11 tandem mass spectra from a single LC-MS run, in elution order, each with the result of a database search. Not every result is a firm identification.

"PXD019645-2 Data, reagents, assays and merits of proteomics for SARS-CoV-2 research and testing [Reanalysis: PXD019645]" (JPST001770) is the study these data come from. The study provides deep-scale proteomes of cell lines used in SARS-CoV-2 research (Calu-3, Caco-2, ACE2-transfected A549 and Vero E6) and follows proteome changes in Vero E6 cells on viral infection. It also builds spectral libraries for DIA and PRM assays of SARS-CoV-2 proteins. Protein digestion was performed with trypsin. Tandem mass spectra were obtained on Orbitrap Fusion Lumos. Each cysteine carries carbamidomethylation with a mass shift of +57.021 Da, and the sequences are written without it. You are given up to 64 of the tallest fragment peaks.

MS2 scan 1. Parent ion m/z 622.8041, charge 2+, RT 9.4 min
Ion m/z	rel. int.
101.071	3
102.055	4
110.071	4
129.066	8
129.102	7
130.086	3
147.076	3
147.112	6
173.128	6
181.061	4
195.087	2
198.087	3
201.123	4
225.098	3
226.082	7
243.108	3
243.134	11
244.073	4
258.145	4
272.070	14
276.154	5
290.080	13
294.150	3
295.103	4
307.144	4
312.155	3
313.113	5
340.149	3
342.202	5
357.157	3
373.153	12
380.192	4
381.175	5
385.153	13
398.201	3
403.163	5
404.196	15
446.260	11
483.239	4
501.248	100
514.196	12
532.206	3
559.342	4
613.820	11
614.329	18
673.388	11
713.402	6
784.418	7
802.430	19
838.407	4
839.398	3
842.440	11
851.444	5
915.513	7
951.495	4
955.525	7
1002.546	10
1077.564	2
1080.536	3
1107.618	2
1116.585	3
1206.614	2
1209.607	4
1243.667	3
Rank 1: ECLEVIPPCK
Conf.: 0.99
Alternative assignments: nothing close
Modifications: only the fixed ones | Elemental formula: C53H89N13O17S2 | Backbone bonds with an ion: 8 of 9
Explained peaks: y4 at 501.248, y5 at 614.329, y3 at 404.196, b2-H2O at 272.070, b3-H2O at 385.153, b2 at 290.080, b4-H2O at 514.196, int LE at 243.134, y7 at 842.440, y8 at 955.525, y1-H2O at 129.102, y1 at 147.112, y6 at 713.402, b3 at 403.163, int LEV at 342.202, y4-H2O at 483.239, y2 at 307.144, a1 at 102.055, y1-NH3 at 130.086, b4 at 532.206

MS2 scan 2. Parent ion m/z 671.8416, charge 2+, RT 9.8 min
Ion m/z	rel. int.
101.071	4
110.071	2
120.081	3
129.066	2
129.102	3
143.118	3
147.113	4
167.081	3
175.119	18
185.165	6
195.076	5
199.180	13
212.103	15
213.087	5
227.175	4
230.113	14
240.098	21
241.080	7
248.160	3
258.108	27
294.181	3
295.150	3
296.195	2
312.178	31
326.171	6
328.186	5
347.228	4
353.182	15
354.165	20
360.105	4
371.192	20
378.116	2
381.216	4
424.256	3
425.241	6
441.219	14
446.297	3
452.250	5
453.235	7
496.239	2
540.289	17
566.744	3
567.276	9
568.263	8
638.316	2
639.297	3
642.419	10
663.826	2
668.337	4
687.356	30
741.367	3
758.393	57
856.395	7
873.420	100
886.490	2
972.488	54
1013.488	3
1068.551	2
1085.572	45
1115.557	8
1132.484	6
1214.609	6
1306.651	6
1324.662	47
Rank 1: QELVDAFVEHR
Conf.: 0.99
Alternative assignments: nothing close
Modifications: none | Elemental formula: C59H91N17O19 | Backbone bonds with an ion: 10 of 10
Explained peaks: y7 at 873.420, y6 at 758.393, y8 at 972.488, y9 at 1085.572, y2 at 312.178, y5 at 687.356, b2 at 258.108, b2-H2O at 240.098, b3 at 371.192, b3-NH3 at 354.165, y1 at 175.119, y4 at 540.289, b3-H2O at 353.182, a2 at 230.113, y3 at 441.219, b5-H2O at 567.276, b5-NH3 at 568.263, b2-NH3 at 241.080, b4-NH3 at 453.235, y7-NH3 at 856.395, y10 at 1214.609, b4-H2O at 452.250, int LVD at 328.186, a1 at 101.071, immonium F at 120.081, b9-H2O at 1013.488, b6-NH3 at 639.297, y2-NH3 at 295.150, y6-NH3 at 741.367, b6-H2O at 638.316, immonium H at 110.071, y9-NH3 at 1068.551

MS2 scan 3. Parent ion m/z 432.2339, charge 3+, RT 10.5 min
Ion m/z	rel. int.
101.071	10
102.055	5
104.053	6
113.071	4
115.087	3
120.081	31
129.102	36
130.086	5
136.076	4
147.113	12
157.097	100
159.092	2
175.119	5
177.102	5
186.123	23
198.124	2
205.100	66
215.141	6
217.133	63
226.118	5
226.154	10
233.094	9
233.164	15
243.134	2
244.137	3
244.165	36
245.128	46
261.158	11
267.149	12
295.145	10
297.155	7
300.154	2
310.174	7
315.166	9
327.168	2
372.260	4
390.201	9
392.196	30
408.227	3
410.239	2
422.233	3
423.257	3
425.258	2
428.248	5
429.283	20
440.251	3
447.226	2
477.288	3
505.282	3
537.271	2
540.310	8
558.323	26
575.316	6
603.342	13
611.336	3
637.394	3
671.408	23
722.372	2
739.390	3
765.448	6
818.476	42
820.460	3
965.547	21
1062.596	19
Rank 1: TMPFFLEGKPK
Conf.: 0.99
Alternative assignments: nothing close
Modifications: none | Elemental formula: C62H95N13O15S | Backbone bonds with an ion: 9 of 10
Explained peaks: a2 at 205.100, y7 at 818.476, y2 at 244.165, y1-H2O at 129.102, immonium F at 120.081, int PFF at 392.196, y5 at 558.323, y6 at 671.408, y8 at 965.547, y4 at 429.283, y9 at 1062.596, y1 at 147.113, y2-H2O at 226.154, int EGK at 315.166, b2 at 233.094, int FLE at 390.201, y5-H2O at 540.310, int EGK-H2O at 297.155, y4++ at 215.141, immonium M at 104.053, immonium E at 102.055, int LEGK at 428.248, y1-NH3 at 130.086, y3 at 372.260, int PFFL at 505.282, int FFL at 408.227, int FFLE at 537.271, int FLEG at 447.226, int LEG at 300.154

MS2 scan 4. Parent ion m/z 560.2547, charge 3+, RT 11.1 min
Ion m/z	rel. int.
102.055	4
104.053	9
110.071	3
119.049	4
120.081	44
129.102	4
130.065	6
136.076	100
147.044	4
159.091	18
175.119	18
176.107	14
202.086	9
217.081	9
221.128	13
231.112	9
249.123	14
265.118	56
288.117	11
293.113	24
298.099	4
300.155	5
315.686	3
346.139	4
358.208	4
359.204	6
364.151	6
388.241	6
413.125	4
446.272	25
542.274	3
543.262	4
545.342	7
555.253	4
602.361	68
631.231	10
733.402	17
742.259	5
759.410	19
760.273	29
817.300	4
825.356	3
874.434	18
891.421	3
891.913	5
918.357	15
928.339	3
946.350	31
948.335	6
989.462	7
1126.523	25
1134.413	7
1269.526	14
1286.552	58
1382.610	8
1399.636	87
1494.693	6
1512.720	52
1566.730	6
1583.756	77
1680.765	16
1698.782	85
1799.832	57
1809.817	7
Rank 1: EDRDDEWMGVSLAR
Conf.: 0.99
Alternative assignments: nothing close
Modifications: none | Elemental formula: C69H107N21O26S | Backbone bonds with an ion: 7 of 13
Explained peaks: y6 at 602.361, b7 at 946.350, b6 at 760.273, y4 at 446.272, immonium W at 159.091, y1 at 175.119, y7 at 733.402, a7 at 918.357, b5 at 631.231, immonium M at 104.053, a2 at 217.081, y5 at 545.342, b9 at 1134.413, b6-H2O at 742.259, a1 at 102.055, b7-H2O at 928.339

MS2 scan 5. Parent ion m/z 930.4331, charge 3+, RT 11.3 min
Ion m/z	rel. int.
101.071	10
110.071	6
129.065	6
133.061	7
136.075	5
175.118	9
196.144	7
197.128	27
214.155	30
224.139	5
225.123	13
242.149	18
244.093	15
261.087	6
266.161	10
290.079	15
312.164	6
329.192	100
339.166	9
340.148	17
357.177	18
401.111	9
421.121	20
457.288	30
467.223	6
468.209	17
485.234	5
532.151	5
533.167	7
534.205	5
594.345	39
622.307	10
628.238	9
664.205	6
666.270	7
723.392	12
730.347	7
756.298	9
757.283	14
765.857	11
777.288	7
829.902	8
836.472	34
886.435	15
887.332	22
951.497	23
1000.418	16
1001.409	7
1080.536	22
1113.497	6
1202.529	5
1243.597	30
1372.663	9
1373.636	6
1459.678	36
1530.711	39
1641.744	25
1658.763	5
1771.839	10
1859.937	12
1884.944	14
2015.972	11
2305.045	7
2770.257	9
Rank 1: QLDQCEMILQASEYEDLEHKPGR
Conf.: 0.99
Alternative assignments: nothing close
Modifications: only the fixed ones | Elemental formula: C117H185N33O42S2 | Backbone bonds with an ion: 19 of 22
Explained peaks: y3 at 329.192, y5 at 594.345, y13 at 1530.711, y12 at 1459.678, y7 at 836.472, a2 at 214.155, y4 at 457.288, y10 at 1243.597, y14-NH3 at 1641.744, y8 at 951.497, y9 at 1080.536, b7-H2O at 887.332, int CEM at 421.121, b2 at 242.149, b3 at 357.177, b3-NH3 at 340.148, b4-NH3 at 468.209, b8-H2O at 1000.418, int CE at 290.079, int DQ at 244.093, y15++ at 886.435, b6-NH3 at 757.283, y16 at 1884.944, b2-NH3 at 225.123, y6 at 723.392, y13++ at 765.857, y17 at 2015.972, int HK at 266.161, y10++ at 622.307, y15 at 1771.839, a1 at 101.071, b3-H2O at 339.166, y1 at 175.118, y11 at 1372.663, b6-H2O at 756.298, b5-NH3 at 628.238, y14++ at 829.902, int DQCE at 533.167, y12++ at 730.347, b8-NH3 at 1001.409, y19 at 2305.045, int EM at 261.087, b9-H2O at 1113.497, b4-H2O at 467.223, y3-NH3 at 312.164, immonium H at 110.071, b4 at 485.234, b2-H2O at 224.139, y14 at 1658.763, int CEMI at 534.205, immonium Y at 136.075

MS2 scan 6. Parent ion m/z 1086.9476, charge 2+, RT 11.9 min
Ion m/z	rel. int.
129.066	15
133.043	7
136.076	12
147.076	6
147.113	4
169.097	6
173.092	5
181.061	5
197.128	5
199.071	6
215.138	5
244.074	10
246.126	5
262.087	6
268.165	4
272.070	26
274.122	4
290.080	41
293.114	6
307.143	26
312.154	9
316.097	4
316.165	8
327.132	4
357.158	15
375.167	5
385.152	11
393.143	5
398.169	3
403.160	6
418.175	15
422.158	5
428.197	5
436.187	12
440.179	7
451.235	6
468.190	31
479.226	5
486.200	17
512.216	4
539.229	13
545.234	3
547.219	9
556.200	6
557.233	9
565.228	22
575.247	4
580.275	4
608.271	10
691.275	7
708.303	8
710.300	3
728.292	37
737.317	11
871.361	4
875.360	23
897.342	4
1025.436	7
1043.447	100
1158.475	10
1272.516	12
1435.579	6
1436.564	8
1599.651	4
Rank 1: ECLTAYYNDPAFYEECK
Conf.: 0.99
Alternative assignments: nothing close
Modifications: only the fixed ones | Elemental formula: C96H133N21O33S2 | Backbone bonds with an ion: 13 of 16
Explained peaks: y8 at 1043.447, b2 at 290.080, y5 at 728.292, y2 at 307.143, b2-H2O at 272.070, y6 at 875.360, y4 at 565.228, b4-H2O at 486.200, y3-H2O at 418.175, immonium Y at 136.076, y3 at 436.187, y10 at 1272.516, int PAFYEE at 737.317, b3-H2O at 385.152, int PAFYE at 608.271, y9 at 1158.475, b5-H2O at 557.233, y4-H2O at 547.219, int PAF at 316.165, int FYE at 440.179, immonium C(cam) at 133.043, y8-H2O at 1025.436, int YE at 293.114, b3 at 403.160, int PA at 169.097, int YYND at 556.200, a2 at 262.087, y11 at 1435.579, a3 at 375.167, int LT-H2O at 197.128, int YEE at 422.158, int TA at 173.092, int PAFY at 479.226, int LT at 215.138, int CL-CO at 246.126, y1 at 147.113, b5 at 575.247, int AYYN at 512.216, int CL at 274.122, int YY at 327.132, int AYY at 398.169

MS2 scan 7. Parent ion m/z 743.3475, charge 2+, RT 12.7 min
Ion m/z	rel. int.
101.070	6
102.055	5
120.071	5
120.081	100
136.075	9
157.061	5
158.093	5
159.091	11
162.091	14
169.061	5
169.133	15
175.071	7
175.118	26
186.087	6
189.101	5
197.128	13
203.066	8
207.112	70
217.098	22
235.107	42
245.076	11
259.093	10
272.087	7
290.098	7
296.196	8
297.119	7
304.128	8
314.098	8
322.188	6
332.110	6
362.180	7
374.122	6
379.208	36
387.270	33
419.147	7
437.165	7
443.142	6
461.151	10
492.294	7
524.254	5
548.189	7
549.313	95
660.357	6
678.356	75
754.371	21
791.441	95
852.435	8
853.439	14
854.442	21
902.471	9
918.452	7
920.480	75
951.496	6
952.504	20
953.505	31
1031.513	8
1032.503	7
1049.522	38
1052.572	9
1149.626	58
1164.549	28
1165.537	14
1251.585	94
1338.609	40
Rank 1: FSSDEELEGLGFR
Conf.: 0.99
Alternative assignments: nothing close
Modifications: none | Elemental formula: C65H96N16O24 | Backbone bonds with an ion: 12 of 12
Explained peaks: immonium F at 120.081, y5 at 549.313, y7 at 791.441, y11 at 1251.585, y6 at 678.356, y8 at 920.480, a2 at 207.112, b2 at 235.107, y12 at 1338.609, y9 at 1049.522, y3 at 379.208, y10 at 1164.549, y1 at 175.118, b2-H2O at 217.098, int DE at 245.076, int EE at 259.093, int SDEE at 461.151, y8-H2O at 902.471, b3-H2O at 304.128, int SD at 203.066, int SDE-H2O at 314.098, y9-H2O at 1031.513, int SSD-H2O at 272.087, y9-NH3 at 1032.503, int SS at 175.071, b4 at 437.165, y3-NH3 at 362.180, y4 at 492.294, int SSD at 290.098, y2 at 322.188, int SDE at 332.110, int SS-H2O at 157.061, y1-NH3 at 158.093, immonium E at 102.055

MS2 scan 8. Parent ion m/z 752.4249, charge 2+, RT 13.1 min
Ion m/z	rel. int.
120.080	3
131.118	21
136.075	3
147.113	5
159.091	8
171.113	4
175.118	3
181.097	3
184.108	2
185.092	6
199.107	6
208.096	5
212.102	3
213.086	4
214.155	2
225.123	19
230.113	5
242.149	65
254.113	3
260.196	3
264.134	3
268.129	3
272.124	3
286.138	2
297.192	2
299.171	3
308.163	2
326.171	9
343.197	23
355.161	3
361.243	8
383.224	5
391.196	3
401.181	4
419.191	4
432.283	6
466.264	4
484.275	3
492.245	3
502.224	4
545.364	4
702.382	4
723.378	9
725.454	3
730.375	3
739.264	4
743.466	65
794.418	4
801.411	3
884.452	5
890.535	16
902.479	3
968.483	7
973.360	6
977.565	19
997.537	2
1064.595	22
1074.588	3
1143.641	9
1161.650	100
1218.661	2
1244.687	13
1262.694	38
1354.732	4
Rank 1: LQTPSSFPTLATLK
Conf.: 0.99
Alternative assignments: nothing close
Modifications: none | Elemental formula: C69H114N16O21 | Backbone bonds with an ion: 11 of 13
Explained peaks: y11 at 1161.650, b2 at 242.149, y7 at 743.466, y12 at 1262.694, b3 at 343.197, y10 at 1064.595, b2-NH3 at 225.123, y9 at 977.565, y8 at 890.535, y12-H2O at 1244.687, y11-H2O at 1143.641, b3-NH3 at 326.171, y3 at 361.243, y4 at 432.283, int TP at 199.107, int PS at 185.092, y1 at 147.113, int QT at 230.113, y5 at 545.364, int PSSF at 419.191, int TP-CO at 171.113, int PSS-H2O at 254.113, int PSS at 272.124, y7-H2O at 725.454, int TP-H2O at 181.097, int TPS-H2O at 268.129, int QT-H2O at 212.102, y2 at 260.196, immonium F at 120.080, int PTLAT at 484.275, a2 at 214.155, int TPS at 286.138

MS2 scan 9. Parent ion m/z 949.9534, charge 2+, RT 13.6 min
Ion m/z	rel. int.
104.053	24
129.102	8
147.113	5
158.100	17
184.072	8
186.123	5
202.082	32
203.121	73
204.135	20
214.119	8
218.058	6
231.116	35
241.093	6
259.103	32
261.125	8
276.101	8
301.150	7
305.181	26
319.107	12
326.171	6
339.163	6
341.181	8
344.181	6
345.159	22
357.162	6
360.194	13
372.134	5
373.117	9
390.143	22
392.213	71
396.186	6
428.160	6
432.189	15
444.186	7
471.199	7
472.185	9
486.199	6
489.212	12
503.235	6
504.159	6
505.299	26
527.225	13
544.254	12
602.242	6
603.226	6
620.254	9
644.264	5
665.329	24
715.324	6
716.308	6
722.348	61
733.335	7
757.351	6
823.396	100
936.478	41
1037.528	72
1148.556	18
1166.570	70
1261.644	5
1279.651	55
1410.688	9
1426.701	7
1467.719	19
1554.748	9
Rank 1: MVNSGMLETITGCISTGK
Conf.: 0.99
Alternative assignments: nothing close
Modifications: only the fixed ones | Elemental formula: C77H135N21O28S3 | Backbone bonds with an ion: 16 of 17
Explained peaks: y8 at 823.396, a2 at 203.121, y10 at 1037.528, y4 at 392.213, y11 at 1166.570, y7 at 722.348, y12 at 1279.651, y9 at 936.478, b2 at 231.116, int NSG at 259.103, int NS at 202.082, y3 at 305.181, y5 at 505.299, immonium M at 104.053, y6 at 665.329, int NSGM at 390.143, b3 at 345.159, y2 at 204.135, y14 at 1467.719, y11-H2O at 1148.556, b4 at 432.189, int TGC at 319.107, b5 at 489.212, b6 at 620.254, y13 at 1410.688, b5-NH3 at 472.185, y15 at 1554.748, y1-H2O at 129.102, int SGM at 276.101, int NS-H2O at 184.072, int VN at 214.119, int VNS at 301.150, b7 at 733.335, b5-H2O at 471.199, int LET at 344.181, b6-NH3 at 603.226, int LET-H2O at 326.171, int GC at 218.058, b6-H2O at 602.242, int NSG-H2O at 241.093, b7-NH3 at 716.308, b7-H2O at 715.324, y12-H2O at 1261.644, y1 at 147.113, y2-H2O at 186.123

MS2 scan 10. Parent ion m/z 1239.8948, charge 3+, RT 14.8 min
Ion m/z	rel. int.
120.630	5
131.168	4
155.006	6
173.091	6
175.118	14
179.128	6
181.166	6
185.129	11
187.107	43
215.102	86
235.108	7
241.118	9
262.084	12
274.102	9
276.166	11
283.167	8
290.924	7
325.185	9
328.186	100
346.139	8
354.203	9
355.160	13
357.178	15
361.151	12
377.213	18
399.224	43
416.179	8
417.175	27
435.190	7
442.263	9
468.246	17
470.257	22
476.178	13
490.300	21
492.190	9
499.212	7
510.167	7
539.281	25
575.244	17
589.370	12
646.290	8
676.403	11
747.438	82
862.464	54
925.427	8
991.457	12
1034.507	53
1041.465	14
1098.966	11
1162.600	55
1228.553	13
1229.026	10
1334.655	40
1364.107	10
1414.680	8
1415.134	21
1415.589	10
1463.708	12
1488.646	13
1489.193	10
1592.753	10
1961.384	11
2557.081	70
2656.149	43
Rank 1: DVLAASADFTAVTCVDTMQEEEGDKGDDASVLTTR
Conf.: 0.99
Alternative assignments: nothing close
Modifications: only the fixed ones | Elemental formula: C152H245N41O63S2 | Backbone bonds with an ion: 24 of 34
Explained peaks: b3 at 328.186, b2 at 215.102, y7 at 747.438, y23 at 2557.081, y11 at 1162.600, y8 at 862.464, y10 at 1034.507, b4 at 399.224, y24 at 2656.149, a2 at 187.107, y13 at 1334.655, b6-H2O at 539.281, b5 at 470.257, y4 at 490.300, y3 at 377.213, y19++ at 1041.465, y1 at 175.118, y22++ at 1228.553, int TCVD at 476.178, b10 at 991.457, y5 at 589.370, int VTC at 361.151, int TC at 262.084, y14 at 1463.708, int LA at 185.129, y2 at 276.166, y20++ at 1098.966, y6 at 676.403, y25++ at 1364.107, y15 at 1592.753, int SAD at 274.102, a5 at 442.263, int DKGD at 416.179, y17++ at 925.427, int TA at 173.091

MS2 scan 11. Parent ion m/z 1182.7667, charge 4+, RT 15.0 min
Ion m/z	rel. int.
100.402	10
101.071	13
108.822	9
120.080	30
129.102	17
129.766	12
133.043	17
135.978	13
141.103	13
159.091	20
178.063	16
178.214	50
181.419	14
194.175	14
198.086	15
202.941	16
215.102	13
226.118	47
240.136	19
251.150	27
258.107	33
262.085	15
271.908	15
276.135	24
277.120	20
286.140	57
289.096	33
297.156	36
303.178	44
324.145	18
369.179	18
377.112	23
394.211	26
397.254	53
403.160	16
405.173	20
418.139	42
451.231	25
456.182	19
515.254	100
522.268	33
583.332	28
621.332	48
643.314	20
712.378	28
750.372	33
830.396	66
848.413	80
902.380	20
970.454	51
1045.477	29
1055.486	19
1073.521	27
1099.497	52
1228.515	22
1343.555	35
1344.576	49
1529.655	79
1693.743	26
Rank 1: EKEFQSVPAGPAGAVESCEICQEQFEQYWDEEEEEWHLK
Conf.: 0.60
Alternative assignments: something else (prob. 0.40)
Explained peaks: b7 at 848.413, y11 at 1529.655, b7-H2O at 830.396, y3 at 397.254, y8 at 1099.497, y7 at 970.454, int PAG at 226.118, int CQE at 418.139, int AGPA at 297.156, y10 at 1343.555, immonium F at 120.080, y4 at 583.332, y5 at 712.378, b10 at 1073.521, int PAGPAG at 451.231, int ESC at 377.112, y13-NH3++ at 902.380, immonium W at 159.091, int EFQ at 405.173, b2-H2O at 240.136, b3-H2O at 369.179, y1-H2O at 129.102, immonium C(cam) at 133.043, int CEI at 403.160, immonium Q at 101.071